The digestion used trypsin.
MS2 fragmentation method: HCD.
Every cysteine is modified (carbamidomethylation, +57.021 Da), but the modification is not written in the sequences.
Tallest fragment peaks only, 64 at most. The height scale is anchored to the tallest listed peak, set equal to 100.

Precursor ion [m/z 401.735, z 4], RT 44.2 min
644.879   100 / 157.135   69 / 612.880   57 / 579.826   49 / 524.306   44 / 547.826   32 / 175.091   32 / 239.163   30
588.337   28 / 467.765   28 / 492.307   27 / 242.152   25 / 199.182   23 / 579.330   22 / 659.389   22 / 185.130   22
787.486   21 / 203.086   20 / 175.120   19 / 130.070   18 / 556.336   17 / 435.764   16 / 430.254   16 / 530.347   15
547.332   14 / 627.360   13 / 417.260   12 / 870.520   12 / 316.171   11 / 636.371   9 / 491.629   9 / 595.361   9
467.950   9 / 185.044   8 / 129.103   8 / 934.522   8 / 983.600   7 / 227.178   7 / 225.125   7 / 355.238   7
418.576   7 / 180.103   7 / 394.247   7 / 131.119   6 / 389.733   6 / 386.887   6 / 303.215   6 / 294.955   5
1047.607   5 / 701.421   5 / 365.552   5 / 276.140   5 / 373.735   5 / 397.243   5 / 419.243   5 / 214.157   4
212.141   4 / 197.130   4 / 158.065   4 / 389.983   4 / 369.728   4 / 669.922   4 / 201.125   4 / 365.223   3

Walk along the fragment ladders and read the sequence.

Precursor (4+) at m/z 401.735: neutral mass 1602.911 Da.

y series, C-terminal end first, starting from the mass of water plus a proton (19.018):
y1 175.120: +156.102 = R
y2 303.215: +128.095 = K
y3 417.260: +114.045 = N
y4 530.347: +113.087 = L/I
y5 659.389: +129.042 = E
y6 787.486: +128.097 = K
y7 934.522: +147.036 = M(+15.99)
y8 1047.607: +113.085 = L/I
From the last y ion up to MH+: 556.31 = an unread stretch

b ladder, starting at 1.007 for a proton, read from the N-terminus:
b2 203.086: +202.079 = a gap that may be A + M, or D + S, or T + T (this step gives no order)
b3 316.171: +113.085 = L/I

Joining the ladders at b 316.171 and y 1047.607: 241.15 = a gap that may be L/I + Q (this step gives no order)

Partial sequence: <gap 202.079>L<gap 241.15>LM[Oxidation]KELNKR. L stands for leucine or isoleucine, which have the same mass.

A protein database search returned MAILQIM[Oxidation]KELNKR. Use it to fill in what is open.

MA accounts for the 202.079 gap (calc. 202.078).
LQ accounts for the 241.15 gap (calc. 241.143).
Its calculated mass is 1602.895 Da, and the precursor gives 1602.911.

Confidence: confident
Peak annotations:
  175.120 y1
  303.215 y2
  417.260 y3
  530.347 y4
  659.389 y5
  787.486 y6
  394.247 y6²⁺
  934.522 y7
  467.765 y7²⁺
  1047.607 y8
  524.306 y8²⁺
  588.337 y9²⁺
  644.879 y10²⁺
  430.254 y10³⁺
  701.421 y11²⁺
  467.950 y11³⁺
  491.629 y12³⁺
  203.086 b2
  316.171 b3
  870.520 y7-CH4SO
  435.764 y7-CH4SO²⁺
  492.307 y8-CH4SO²⁺
  556.336 y9-CH4SO²⁺
  579.330 y9-H2O²⁺
  579.826 y9-NH3²⁺
  612.880 y10-CH4SO²⁺
  636.371 y10-NH3²⁺
  175.091 a2
  157.135 int. AI-CO
  185.130 int. AI
  199.182 int. IL-CO
  214.157 int. LQ-CO
  227.178 int. IL
  242.152 int. LQ
  276.140 int. M[Oxidation]K
  355.238 int. ILQ